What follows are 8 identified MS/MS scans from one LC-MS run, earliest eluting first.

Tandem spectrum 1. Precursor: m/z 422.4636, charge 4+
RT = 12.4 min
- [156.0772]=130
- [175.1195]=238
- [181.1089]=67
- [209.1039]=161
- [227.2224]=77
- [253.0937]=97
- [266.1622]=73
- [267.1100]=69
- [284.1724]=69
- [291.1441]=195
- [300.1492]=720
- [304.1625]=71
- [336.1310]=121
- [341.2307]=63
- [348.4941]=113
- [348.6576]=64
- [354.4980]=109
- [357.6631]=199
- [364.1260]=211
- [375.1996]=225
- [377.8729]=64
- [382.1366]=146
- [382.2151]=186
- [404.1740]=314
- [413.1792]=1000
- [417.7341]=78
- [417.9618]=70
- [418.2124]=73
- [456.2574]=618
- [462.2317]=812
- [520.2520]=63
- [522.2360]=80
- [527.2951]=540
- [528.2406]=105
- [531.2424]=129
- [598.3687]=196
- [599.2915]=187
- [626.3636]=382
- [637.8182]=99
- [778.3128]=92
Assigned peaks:
284.1724	y2
528.2406	y4
531.2424	y9(2+)
354.4980	y9(3+)
341.2307	b3
456.2574	b4
527.2951	b5
626.3636	b6
382.2151	b7(2+)
417.7341	b8(2+)
637.8182	b12(2+)
266.1622	y2-H2O
522.2360	y9-H2O(2+)
598.3687	a6
417.9618	precursor-H2O(4+)
418.2124	precursor-NH3(4+)
364.1260	int(HDE-H2O)
382.1366	int(HDE)
Candidate sequences:
1. RAIDAVHASTHDEHK	99%
Modified residues: none
Formula: C70H111N25O24
Bonds covered: 9 of 14

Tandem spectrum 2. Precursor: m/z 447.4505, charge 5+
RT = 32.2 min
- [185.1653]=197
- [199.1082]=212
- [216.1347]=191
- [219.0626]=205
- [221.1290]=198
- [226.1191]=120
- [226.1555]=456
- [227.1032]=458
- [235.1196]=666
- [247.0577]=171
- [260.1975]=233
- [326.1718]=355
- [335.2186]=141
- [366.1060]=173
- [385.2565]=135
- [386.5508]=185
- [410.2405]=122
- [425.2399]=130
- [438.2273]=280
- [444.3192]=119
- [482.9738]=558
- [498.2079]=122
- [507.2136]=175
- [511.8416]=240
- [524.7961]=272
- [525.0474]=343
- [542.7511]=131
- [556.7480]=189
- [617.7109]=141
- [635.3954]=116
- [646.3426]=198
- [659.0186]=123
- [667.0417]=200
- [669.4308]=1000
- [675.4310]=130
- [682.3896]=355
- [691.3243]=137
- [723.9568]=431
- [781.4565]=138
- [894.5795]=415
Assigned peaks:
260.1975	y2
444.3192	y4
669.4308	y6
335.2186	y6(2+)
894.5795	y8
511.8416	y9(2+)
675.4310	y12(2+)
723.9568	y13(2+)
482.9738	y13(3+)
667.0417	y18(3+)
235.1196	b2
507.2136	b9(2+)
556.7480	b10(2+)
366.1060	b3-H2O
498.2079	b9-H2O(2+)
199.1082	int(PE-CO)
216.1347	int(SK)
219.0626	int(PC[+45.9877]-CO)
226.1191	int(PQ)
226.1555	int(KP)
227.1032	int(PE)
247.0577	int(PC[+45.9877])
326.1718	int(PEV)
410.2405	int(PQAL)
425.2399	int(PEVV)
Candidate sequences:
1. HPC[+45.9877]TSSKPEVVKPKPQALLK	90%

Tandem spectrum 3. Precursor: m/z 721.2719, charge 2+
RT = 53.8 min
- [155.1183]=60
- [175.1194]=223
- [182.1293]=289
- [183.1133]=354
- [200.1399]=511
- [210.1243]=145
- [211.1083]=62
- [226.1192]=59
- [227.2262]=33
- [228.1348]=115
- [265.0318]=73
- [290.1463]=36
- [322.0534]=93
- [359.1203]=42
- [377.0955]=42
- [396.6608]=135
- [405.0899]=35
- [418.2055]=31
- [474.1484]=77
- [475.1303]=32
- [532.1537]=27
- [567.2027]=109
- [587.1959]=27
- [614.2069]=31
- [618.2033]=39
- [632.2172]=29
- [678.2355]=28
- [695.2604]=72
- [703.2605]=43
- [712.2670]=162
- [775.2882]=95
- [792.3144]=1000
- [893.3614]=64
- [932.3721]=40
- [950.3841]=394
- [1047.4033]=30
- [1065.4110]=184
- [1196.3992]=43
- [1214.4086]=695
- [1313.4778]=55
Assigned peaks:
175.1194	y1
290.1463	y2
418.2055	y3
567.2027	y4
695.2604	y5
792.3144	y6
396.6608	y6(2+)
893.3614	y7
950.3841	y8
1065.4110	y9
1214.4086	y10
1313.4778	y11
228.1348	b2
678.2355	y5-NH3
775.2882	y6-NH3
932.3721	y8-H2O
1047.4033	y9-H2O
1196.3992	y10-H2O
210.1243	b2-H2O
211.1083	b2-NH3
359.1203	b3-H2O
474.1484	b4-H2O
475.1303	b4-NH3
532.1537	b5-NH3
632.2172	b6-H2O
200.1399	a2
712.2670	precursor-H2O(2+)
226.1192	int(PQ)
265.0318	int(C[+45.9877]D)
322.0534	int(C[+45.9877]DG)
618.2033	int(PQC[+45.9877]QD)
Candidate sequences:
1. QVC[+45.9877]DGTPQC[+45.9877]QDR	90%

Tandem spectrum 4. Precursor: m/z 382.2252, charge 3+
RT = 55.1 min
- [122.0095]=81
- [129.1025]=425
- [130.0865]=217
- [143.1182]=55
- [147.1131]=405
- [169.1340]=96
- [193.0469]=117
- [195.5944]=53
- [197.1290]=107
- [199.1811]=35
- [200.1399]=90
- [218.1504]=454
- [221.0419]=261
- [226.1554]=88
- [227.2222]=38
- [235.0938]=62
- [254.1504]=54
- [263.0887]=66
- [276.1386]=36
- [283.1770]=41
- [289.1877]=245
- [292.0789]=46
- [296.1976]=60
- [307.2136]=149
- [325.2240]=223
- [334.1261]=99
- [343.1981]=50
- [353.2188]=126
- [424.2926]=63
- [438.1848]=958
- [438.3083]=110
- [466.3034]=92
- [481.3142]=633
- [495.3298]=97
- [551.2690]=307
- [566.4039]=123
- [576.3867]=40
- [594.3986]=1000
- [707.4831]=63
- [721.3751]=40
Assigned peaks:
147.1131	y1
218.1504	y2
289.1877	y3
438.1848	y4
551.2690	y5
276.1386	y5(2+)
721.3751	y7
226.1554	b2
325.2240	b3
424.2926	b4
481.3142	b5
594.3986	b6
707.4831	b7
129.1025	y1-H2O
130.0865	y1-NH3
200.1399	y2-H2O
307.2136	b3-H2O
576.3867	b6-H2O
566.4039	a6
169.1340	int(PV-CO)
193.0469	int(C[+45.9877]A-CO)
197.1290	int(PV)
221.0419	int(C[+45.9877]A)
235.0938	int(IC[+45.9877]-CO)
263.0887	int(IC[+45.9877])
292.0789	int(C[+45.9877]AA)
296.1976	int(PVV)
334.1261	int(IC[+45.9877]A)
353.2188	int(PVVG)
466.3034	int(PVVGL)
Candidate sequences:
1. KPVVGLIC[+45.9877]AAK	90%

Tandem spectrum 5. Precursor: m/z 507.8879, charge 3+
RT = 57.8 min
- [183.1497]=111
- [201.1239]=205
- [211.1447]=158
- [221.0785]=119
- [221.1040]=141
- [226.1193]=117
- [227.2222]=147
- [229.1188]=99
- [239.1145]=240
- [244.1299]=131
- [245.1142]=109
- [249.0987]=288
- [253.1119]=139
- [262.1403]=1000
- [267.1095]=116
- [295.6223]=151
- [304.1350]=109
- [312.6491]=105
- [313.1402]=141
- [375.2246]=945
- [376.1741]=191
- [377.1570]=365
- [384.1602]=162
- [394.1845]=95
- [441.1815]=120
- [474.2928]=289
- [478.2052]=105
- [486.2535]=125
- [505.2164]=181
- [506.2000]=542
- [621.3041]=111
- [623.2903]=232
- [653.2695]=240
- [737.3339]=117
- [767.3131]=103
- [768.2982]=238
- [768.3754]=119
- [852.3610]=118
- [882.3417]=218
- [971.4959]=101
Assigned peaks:
262.1403	y2
375.2246	y3
474.2928	y4
623.2903	y5
737.3339	y6
852.3610	y7
394.1845	b3
244.1299	y2-H2O
245.1142	y2-NH3
239.1145	b2-H2O
376.1741	b3-H2O
377.1570	b3-NH3
505.2164	b4-H2O
506.2000	b4-NH3
253.1119	b4-H2O(2+)
653.2695	b5-NH3
767.3131	b6-H2O
768.2982	b6-NH3
384.1602	b6-H2O(2+)
882.3417	b7-NH3
441.1815	b7-H2O(2+)
201.1239	int(LD-CO)
229.1188	int(LD)
249.0987	int(HE-H2O)
267.1095	int(HE)
Candidate sequences:
1. QQHEFDNC[+45.9877]VLDK	90%

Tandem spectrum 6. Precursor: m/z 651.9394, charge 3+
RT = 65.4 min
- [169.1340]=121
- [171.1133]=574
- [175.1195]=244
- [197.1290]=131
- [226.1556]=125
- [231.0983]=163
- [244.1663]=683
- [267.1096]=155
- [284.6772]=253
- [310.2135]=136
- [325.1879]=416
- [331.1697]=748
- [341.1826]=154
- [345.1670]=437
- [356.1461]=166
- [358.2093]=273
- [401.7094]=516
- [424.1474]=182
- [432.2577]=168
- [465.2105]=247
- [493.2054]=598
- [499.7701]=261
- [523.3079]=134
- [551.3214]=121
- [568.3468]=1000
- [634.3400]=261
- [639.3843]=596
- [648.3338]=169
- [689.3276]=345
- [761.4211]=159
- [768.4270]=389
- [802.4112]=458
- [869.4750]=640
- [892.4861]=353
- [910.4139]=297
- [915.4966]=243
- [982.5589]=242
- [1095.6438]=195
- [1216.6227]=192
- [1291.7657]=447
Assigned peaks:
175.1195	y1
432.2577	y4
648.3338	y6
761.4211	y7
910.4139	y8
Candidate sequences:
1. KTDC[+45.9877]YSYHC[+45.9877]LTDVSAR	90%
Probably mixed in: VAPEEHPVLLTEAPLNPK [z=3] - b2 171.1133, y2 244.1663, y3 358.2093, y5 568.3468, y6 639.3843, y7 768.4270, y8 869.4750, y9 982.5589, y10 1095.6438, y12 1291.7657

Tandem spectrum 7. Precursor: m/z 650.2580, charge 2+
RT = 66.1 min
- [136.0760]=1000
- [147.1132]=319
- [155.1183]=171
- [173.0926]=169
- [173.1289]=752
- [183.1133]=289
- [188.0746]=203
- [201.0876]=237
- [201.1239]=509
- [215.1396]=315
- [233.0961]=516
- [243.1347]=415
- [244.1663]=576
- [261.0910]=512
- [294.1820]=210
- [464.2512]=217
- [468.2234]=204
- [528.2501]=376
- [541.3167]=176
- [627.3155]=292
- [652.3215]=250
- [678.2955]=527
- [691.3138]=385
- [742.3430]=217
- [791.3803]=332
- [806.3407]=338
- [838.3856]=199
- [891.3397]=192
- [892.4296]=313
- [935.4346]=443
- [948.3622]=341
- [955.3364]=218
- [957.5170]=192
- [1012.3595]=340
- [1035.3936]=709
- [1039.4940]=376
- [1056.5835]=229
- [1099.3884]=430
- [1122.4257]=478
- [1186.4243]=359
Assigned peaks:
147.1132	y1
294.1820	y2
528.2501	y4
691.3138	y5
806.3407	y6
955.3364	y7
1012.3595	y8
1099.3884	y9
1186.4243	y10
201.1239	b2
464.2512	y4-CH4SO
627.3155	y5-CH4SO
742.3430	y6-CH4SO
891.3397	y7-CH4SO
948.3622	y8-CH4SO
1035.3936	y9-CH4SO
1122.4257	y10-CH4SO
183.1133	b2-H2O
173.1289	a2
136.0760	imm Y
Candidate sequences:
1. LSSGC[+45.9877]DYSM[+15.9949]FK	90%

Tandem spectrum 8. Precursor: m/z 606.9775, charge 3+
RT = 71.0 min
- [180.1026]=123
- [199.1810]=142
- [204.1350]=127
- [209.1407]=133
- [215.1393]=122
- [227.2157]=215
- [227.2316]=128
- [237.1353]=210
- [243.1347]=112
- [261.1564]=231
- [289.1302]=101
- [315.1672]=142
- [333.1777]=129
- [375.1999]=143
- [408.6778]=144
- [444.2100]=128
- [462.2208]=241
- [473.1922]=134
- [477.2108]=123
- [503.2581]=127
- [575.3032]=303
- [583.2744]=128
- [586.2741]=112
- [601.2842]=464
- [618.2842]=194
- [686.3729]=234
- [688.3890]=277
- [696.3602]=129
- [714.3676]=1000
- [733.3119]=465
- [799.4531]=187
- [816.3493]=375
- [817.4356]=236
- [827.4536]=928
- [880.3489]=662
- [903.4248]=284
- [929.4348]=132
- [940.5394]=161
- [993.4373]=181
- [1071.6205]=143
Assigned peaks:
204.1350	y2
333.1777	y3
462.2208	y4
575.3032	y5
688.3890	y6
817.4356	y7
903.4248	b8
315.1672	y3-H2O
444.2100	y4-H2O
Candidate sequences:
1. KLEEMTGNVELLEEGK	90%
Modified residues: none
Formula: C77H131N19O29S
Bonds covered: 7 of 15

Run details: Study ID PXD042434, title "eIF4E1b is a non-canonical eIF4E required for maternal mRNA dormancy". This one is from Danio rerio. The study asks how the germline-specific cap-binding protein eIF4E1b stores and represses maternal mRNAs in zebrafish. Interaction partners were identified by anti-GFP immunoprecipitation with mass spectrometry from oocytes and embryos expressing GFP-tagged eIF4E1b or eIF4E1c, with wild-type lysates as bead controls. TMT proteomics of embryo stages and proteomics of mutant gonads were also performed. The enzyme used for digestion was trypsin. Method used for fragmentation: HCD.